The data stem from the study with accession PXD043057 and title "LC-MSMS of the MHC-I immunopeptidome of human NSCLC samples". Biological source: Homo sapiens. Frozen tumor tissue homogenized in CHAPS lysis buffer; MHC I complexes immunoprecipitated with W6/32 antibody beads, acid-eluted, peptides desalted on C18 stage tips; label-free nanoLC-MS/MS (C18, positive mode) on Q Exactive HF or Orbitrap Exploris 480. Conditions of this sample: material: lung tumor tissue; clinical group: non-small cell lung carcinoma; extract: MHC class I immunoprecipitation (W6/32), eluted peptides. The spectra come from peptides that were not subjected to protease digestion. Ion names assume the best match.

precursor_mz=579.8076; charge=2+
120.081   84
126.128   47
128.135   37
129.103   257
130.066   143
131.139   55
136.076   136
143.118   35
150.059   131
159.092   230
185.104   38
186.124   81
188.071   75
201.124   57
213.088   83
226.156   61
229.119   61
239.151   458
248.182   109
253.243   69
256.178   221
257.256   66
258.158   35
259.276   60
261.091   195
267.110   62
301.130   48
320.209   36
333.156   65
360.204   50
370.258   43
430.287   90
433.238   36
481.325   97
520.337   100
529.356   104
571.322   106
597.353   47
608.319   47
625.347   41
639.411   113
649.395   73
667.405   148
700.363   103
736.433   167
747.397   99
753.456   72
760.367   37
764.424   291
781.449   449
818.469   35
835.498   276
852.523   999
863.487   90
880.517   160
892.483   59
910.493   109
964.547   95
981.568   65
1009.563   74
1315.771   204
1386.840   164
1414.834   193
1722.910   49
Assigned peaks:
- y1, 150.059
- b2, 256.178
- b4, 481.325
- b5, 667.405
- b6, 781.449
- b7, 880.517
- b8, 1009.563
- y2-H2O, 261.091
- b2-NH3, 239.151
- b5-H2O, 649.395
- b6-NH3, 764.424
- b7-NH3, 863.487
- a5, 639.411
- a6, 753.456
- a7, 852.523
- a8, 981.568
- PKWNV internal, 625.347
- Imm-W, 159.092
Proposed peptides:
  VRPKWNVEM (99%)
Modified residues: none; Monoisotopic mass: 1157.6015 Da; Precursor mass error: -0.8 ppm; Matched intensity: 49%; Bonds covered: 6 of 8; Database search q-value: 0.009; Species: Homo sapiens; Observed mass: 1157.601 Da